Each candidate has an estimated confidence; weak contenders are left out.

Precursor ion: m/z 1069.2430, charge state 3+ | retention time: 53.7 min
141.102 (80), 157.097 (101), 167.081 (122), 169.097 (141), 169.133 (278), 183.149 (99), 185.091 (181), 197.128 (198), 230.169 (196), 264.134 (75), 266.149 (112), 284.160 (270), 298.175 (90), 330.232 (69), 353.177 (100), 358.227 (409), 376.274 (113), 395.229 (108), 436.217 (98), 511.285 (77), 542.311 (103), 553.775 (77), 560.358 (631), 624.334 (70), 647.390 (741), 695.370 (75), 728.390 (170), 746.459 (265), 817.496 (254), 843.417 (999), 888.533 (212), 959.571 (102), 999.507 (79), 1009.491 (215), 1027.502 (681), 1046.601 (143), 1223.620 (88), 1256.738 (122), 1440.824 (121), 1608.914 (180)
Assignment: (+229.16)-QPSWDPSPVSSTVPAPSPLSAAAVSPSK(+229.16) (0.99)
Monoisotopic mass: 3204.7072 Da | Mass error: -0.0 ppm | Matched intensity: 93% | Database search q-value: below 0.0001 | From protein: Reticulon-4 (RTN4, Q9NQC3) | Protein positions: 105-132 | Organism: Homo sapiens | Measured neutral mass: 3204.707 Da
Fragment matches: 141.102 is internal-PA-CO, 157.097 is internal-PS-CO, 167.081 is internal-PS-H2O, 169.097 is internal-PA, 169.133 is internal-PV-CO, 185.091 is internal-PS, 197.128 is internal-PV, 230.169 is intact tag, 266.149 is internal-PAP, 284.160 is internal-SPV, 298.175 is internal-TVP, 330.232 is a1, 358.227 is b1, 376.274 is y1, 395.229 is internal-PSPL, 511.285 is internal-PLSAAA, 542.311 is b3, 560.358 is y3, 647.390 is y4, 728.390 is b4, 746.459 is y5, 817.496 is y6, 843.417 is b5, 888.533 is y7, 959.571 is y8, 999.507 is a7, 1009.491 is b7-H2O, 1027.502 is b7, 1046.601 is y9, 1223.620 is b9, 1256.738 is y11, 1440.824 is y13, 1608.914 is y15

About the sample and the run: The origin of the sample is Homo sapiens. Proteins were cut into peptides with trypsin. Data were collected with HCD fragmentation on Orbitrap Fusion.